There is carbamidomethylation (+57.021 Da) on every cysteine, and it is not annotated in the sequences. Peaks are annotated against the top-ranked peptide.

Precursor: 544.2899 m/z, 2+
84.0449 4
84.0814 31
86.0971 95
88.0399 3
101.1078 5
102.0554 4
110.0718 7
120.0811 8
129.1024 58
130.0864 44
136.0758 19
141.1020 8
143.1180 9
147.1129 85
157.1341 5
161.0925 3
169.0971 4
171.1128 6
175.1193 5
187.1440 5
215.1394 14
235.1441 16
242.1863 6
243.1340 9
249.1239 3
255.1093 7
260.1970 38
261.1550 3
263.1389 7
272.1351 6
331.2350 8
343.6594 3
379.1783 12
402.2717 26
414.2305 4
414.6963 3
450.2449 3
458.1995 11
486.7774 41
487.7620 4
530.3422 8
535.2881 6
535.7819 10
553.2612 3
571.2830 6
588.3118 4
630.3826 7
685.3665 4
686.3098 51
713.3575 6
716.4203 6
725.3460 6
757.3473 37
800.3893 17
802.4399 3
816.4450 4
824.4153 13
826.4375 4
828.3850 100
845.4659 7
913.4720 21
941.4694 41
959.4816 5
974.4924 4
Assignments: 147.1129 [y1]; 260.1970 [y2]; 331.2350 [y3]; 402.2717 [y4]; 630.3826 [y6]; 816.4450 [y8]; 486.7774 [y9(2+)]; 272.1351 [b2]; 458.1995 [b4]; 571.2830 [b5]; 686.3098 [b6]; 343.6594 [b6(2+)]; 757.3473 [b7]; 379.1783 [b7(2+)]; 828.3850 [b8]; 414.6963 [b8(2+)]; 941.4694 [b9]; 129.1024 [y1-18]; 130.0864 [y1-17]; 242.1863 [y2-18]; 255.1093 [b2-17]; 88.0399 [a1]; 800.3893 [a8]; 913.4720 [a9]; 535.2881 [precursor-18(2+)]; 535.7819 [precursor-17(2+)]; 84.0814 [imm. K-17]; 86.0971 [imm. L/I]; 101.1078 [imm. K]
Interpretation: DRADLDAALK
Posterior probability: 99%
PTMs: none
Molecular formula: C45H78N14O17
Mass error: -1.6 ppm
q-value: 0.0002
Protein match: Pyruvate kinase (pyk, A0A3G8M4A2)
Position in protein: 175-184
Measured neutral mass: 1086.565 Da
Order not fixed by the main ion series: A3-D4

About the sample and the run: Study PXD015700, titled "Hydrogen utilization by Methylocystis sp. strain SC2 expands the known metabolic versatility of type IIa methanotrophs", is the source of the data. Organism: Methylocystis hydrogenophila. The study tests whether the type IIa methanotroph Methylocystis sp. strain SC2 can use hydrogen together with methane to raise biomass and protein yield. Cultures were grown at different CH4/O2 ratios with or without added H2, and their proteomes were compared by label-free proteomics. Recorded for this sample: strain: SC2; material: cells. Digestion enzyme: trypsin. Spectra from Q Exactive.